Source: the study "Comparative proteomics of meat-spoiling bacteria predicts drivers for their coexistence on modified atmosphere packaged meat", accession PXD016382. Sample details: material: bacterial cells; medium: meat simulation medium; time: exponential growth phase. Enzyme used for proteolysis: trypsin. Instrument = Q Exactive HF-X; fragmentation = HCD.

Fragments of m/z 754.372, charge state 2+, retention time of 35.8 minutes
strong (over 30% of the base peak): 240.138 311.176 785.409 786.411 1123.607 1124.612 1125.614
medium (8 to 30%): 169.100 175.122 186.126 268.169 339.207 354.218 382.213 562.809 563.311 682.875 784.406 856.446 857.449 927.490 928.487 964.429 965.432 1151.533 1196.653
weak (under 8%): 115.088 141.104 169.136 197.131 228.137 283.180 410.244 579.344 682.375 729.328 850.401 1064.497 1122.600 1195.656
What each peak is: 175.122 is y1 +R, 729.328 is b6
Best candidate: VRQDDDESQIFR
Reliability: about even
Neutral mass: 1506.729 Da